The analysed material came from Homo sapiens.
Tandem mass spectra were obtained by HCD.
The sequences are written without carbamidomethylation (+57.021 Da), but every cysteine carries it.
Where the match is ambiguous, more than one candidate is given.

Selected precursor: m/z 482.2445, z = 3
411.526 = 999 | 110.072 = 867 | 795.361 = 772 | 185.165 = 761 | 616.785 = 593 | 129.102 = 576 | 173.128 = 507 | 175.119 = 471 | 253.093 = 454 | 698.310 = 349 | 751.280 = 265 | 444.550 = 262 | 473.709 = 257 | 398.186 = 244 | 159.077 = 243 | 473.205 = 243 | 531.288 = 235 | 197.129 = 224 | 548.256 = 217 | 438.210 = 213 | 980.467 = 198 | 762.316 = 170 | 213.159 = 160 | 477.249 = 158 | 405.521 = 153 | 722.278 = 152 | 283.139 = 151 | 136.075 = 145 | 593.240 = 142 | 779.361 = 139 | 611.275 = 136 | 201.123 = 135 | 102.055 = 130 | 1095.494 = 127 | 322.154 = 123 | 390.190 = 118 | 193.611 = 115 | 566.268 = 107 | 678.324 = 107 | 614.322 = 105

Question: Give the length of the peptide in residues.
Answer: It has 13 residues.

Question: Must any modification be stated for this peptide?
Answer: None to report.

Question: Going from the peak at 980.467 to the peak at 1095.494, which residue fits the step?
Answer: The residue mass of aspartate (D) is 115.027, which matches the gap of 115.027.

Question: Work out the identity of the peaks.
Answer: 175.119 is y1+ +R, 611.275 is y5+, 698.310 is y6+ +S, 795.361 is y7+ +P, 398.186 is y7++, 980.467 is y9+ +GK, 1095.494 is y10+ +D, 548.256 is y10++, 616.785 is y11++ +H, 411.526 is y11+++, 444.550 is y12+++ +V, 213.159 is b2+ +IV, 185.165 is a2+, 253.093 is int. HD, 438.210 is int. HDGK, 102.055 is imm. E, 110.072 is imm. H, 136.075 is imm. Y

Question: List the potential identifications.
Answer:
  IVHDGKPSEGSYR	secure